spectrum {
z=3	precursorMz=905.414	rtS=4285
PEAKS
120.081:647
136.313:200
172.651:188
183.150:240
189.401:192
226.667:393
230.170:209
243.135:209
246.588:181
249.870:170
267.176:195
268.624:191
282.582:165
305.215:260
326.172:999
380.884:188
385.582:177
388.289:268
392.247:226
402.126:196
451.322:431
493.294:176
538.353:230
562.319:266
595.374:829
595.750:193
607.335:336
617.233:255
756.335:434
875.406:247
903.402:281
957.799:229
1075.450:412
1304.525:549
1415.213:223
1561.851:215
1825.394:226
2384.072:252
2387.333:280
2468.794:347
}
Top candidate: [TMTpro]-STNC[Methylthio]FGDNDPIDVC[Methylthio]EIGSK[TMTpro]
Estimated probability: 99%
Modified residues: a TMTpro tag on the N-terminus, methylthio (MMTS) blocking on C4, methylthio (MMTS) blocking on C14 and a TMTpro tag on K19
Elemental formula: C100[13C]14H182N24[15N]4O39S4
Calculated mass: 2713.2353 Da
Matched intensity: 53%
Bonds covered: 10 of 18
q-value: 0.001
Measured neutral mass: 2713.220 Da
Stretches of unproven order: G6-D7, N8-D9, P10-I16
Identified fragments: 451.322 [y1] | 538.353 [y2] | 595.374 [y3] | 392.247 [b1] | 493.294 [b2] | 607.335 [b3] | 756.335 [b4] | 903.402 [b5] | 1075.450 [b7] | 1304.525 [b9] | 875.406 [a5] | 326.172 [internal DPI] | 402.126 [internal GDND] | 120.081 [immonium F] | 305.215 [intact tag]

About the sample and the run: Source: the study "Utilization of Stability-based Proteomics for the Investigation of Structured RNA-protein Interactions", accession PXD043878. This one is from Homo sapiens. Sample conditions: strain: LNCaP; material: nuclear lysate. Enzymatic digestion was performed using trypsin. Acquisition: HCD on Orbitrap Exploris 480.